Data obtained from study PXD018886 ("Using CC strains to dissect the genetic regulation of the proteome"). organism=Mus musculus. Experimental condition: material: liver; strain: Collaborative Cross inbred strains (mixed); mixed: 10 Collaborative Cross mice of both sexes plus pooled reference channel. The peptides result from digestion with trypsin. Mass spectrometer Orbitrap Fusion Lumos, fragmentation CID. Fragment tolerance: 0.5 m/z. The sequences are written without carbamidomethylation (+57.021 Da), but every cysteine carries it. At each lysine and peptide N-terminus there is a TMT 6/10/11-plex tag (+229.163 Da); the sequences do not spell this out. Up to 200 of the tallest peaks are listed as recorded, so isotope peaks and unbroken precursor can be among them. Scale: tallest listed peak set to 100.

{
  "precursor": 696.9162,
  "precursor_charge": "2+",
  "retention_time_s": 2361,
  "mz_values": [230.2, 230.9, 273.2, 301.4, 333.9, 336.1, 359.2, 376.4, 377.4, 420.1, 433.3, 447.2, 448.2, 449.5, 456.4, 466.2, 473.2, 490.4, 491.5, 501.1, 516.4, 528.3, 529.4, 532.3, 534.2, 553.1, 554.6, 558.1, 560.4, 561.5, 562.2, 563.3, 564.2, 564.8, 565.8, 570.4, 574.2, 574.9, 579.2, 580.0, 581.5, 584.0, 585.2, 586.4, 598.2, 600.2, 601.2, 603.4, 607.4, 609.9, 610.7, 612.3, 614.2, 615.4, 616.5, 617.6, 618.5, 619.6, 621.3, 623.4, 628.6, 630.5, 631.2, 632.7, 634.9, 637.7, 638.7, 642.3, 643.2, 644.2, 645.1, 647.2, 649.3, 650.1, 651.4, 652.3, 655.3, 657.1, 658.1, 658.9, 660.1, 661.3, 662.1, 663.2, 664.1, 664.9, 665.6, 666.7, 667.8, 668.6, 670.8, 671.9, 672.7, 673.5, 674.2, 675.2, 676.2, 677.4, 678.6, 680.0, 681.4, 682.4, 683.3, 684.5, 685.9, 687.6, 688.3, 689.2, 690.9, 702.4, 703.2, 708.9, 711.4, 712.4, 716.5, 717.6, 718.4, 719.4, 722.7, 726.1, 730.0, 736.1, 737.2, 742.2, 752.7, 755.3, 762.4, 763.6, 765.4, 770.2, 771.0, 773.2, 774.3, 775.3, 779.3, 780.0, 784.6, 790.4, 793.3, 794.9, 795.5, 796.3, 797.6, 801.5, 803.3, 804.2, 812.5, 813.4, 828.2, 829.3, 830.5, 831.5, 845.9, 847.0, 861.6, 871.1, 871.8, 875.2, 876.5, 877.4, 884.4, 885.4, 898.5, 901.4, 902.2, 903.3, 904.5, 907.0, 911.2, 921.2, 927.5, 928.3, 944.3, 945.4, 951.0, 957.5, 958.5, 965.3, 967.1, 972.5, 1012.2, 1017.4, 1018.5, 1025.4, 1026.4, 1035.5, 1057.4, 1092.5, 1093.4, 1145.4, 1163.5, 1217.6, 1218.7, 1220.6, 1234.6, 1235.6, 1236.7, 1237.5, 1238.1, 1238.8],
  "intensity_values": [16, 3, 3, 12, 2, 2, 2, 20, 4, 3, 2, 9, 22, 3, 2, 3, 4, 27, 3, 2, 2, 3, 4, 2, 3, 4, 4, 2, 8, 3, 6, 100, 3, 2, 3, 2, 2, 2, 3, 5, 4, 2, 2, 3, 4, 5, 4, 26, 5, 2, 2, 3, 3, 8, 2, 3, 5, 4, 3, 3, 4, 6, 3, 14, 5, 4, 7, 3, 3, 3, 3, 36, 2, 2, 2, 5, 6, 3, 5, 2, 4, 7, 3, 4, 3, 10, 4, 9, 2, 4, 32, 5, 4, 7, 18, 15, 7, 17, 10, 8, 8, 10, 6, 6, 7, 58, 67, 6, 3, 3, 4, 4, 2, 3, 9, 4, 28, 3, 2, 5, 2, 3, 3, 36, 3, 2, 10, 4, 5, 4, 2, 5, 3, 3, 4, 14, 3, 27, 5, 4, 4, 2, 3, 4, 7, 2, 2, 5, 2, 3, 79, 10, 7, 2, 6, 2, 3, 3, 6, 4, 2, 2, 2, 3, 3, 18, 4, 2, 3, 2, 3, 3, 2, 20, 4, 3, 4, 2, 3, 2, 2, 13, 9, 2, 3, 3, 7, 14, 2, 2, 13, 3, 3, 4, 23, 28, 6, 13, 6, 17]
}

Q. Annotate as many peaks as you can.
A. 376.4 -> y1 +K, 490.4 -> y2 +N, 603.4 -> y3 +I, 716.5 -> y4 +I, 830.5 -> y5 +N, 945.4 -> y6 +D, 1092.5 -> y7 +F, 301.4 -> b1 +A, 448.2 -> b2 +F, 563.3 -> b3 +D, 677.4 -> b4 +N, 790.4 -> b5 +I, 903.3 -> b6 +I, 1017.4 -> b7 +N, 273.2 -> a1, 762.4 -> a5, 688.3 -> precursor-H2O²⁺, 377.4 -> y1 M+1, 491.5 -> y2 M+1, 564.2 -> b3 M+1, 717.6 -> y4 M+1, 831.5 -> y5 M+1, 1018.5 -> b7 M+1, 1093.4 -> y7 M+1

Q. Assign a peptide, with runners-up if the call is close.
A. AFDNIINK - 0.99

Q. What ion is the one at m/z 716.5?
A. m/z 716.5 is identified as y4, representing the last 4 residues (IINK), charge 1+.